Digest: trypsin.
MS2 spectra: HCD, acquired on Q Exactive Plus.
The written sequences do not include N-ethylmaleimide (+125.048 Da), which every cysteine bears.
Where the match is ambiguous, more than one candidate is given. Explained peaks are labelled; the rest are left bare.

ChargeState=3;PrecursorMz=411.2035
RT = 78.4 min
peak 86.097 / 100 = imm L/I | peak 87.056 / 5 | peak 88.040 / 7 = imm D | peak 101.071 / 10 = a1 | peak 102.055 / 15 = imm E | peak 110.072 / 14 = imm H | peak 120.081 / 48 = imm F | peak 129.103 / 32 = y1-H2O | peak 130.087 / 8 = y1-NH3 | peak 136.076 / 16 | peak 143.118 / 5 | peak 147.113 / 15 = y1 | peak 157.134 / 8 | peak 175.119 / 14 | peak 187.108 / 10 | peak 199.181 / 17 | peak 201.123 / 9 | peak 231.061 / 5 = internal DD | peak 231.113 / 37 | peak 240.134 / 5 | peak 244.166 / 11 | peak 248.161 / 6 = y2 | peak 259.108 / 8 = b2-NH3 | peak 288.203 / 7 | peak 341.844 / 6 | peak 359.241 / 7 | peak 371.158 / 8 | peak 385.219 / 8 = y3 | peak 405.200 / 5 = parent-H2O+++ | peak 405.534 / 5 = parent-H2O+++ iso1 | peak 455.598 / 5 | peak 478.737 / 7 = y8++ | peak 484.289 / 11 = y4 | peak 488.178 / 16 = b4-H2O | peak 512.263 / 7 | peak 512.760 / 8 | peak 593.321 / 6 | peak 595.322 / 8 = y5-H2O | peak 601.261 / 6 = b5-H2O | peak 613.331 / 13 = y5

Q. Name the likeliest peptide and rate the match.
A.
1. QFDDLEVHTK: confident

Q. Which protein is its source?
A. Spectrin beta chain (beta-Spec, Q00963), residues 1361 to 1370; the same sequence is also encoded elsewhere (other genes: 1).

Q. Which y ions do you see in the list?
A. y1, y2, y3, y4, y5 and y8.